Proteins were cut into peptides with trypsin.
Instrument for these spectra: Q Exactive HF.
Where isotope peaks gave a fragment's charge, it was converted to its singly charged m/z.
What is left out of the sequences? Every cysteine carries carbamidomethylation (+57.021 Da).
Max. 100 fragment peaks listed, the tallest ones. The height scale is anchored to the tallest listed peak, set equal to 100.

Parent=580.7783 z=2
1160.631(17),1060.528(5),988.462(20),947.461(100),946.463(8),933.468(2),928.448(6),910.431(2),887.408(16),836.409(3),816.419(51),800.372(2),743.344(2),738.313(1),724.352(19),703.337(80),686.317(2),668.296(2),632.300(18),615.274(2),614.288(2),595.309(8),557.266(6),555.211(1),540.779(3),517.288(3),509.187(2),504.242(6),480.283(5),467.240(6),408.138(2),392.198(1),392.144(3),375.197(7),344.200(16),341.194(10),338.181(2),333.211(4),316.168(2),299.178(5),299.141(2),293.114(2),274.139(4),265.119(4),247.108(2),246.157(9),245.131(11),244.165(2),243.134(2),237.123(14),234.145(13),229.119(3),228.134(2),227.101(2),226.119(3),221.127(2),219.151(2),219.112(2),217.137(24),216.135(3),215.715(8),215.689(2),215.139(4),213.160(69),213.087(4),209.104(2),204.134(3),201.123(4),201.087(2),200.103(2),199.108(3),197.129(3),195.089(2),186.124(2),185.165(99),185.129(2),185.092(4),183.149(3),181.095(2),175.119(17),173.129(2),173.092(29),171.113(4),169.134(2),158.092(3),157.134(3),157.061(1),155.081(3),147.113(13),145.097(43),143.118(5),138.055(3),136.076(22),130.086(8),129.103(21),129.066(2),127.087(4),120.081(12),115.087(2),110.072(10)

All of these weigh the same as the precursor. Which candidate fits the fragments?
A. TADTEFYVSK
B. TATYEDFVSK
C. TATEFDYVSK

B fits best.

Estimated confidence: confident
Interpreted peaks: y1 at 147.11, y2 at 234.15, y3 at 333.21, y4 at 480.28, y5 at 595.31, y6 at 724.35, y7 at 887.41, y8 at 988.46, b2 at 173.09, b3 at 274.14, y1-H2O at 129.10, y1-NH3 at 130.09, y2-H2O at 216.14, b2-H2O at 155.08, a2 at 145.10, int(EDF) at 392.14, int(YED) at 408.14, int(TYED) at 509.19, int(YEDF) at 555.21, imm F at 120.08, imm Y at 136.08